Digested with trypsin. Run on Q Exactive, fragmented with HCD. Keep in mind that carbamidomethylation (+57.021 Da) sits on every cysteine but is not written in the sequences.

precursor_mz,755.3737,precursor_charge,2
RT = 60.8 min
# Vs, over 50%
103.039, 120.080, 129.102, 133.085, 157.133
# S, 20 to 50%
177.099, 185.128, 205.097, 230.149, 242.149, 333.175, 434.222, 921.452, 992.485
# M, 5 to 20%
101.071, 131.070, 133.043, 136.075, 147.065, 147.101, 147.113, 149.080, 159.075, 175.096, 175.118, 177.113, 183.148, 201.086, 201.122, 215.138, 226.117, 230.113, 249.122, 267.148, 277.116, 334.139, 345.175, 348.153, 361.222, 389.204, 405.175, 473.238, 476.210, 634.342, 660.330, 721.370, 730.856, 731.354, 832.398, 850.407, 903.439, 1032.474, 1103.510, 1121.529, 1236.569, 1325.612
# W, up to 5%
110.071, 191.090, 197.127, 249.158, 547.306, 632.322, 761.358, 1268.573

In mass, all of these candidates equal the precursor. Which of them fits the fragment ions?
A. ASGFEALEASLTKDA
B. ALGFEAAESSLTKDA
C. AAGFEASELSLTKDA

B. In terms of matched b and y ions, the counts are 5 for A, 13 for B and 5 for C.

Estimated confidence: 99%
Labelled peaks:
| m/z | ion |
|---|---|
| 120.080 | Imm-F |
| 157.133 | a2 |
| 185.128 | b2 |
| 197.127 | internal LT-H2O |
| 201.086 | internal EA |
| 201.122 | internal SL |
| 205.097 | internal GF |
| 215.138 | internal LT |
| 230.149 | internal TK |
| 242.149 | b3 |
| 249.122 | internal FE-CO |
| 277.116 | internal FE |
| 333.175 | y3 |
| 334.139 | internal GFE |
| 345.175 | internal TKD |
| 348.153 | internal FEA |
| 389.204 | internal SSLT |
| 405.175 | internal GFEA |
| 434.222 | y4 |
| 547.306 | y5 |
| 634.342 | y6 |
| 660.330 | b7 |
| 721.370 | y7 |
| 832.398 | y8-H2O |
| 850.407 | y8 |
| 903.439 | y9-H2O |
| 921.452 | y9 |
| 992.485 | y10 |
| 1103.510 | y11-H2O |
| 1121.529 | y11 |
| 1325.612 | y13 |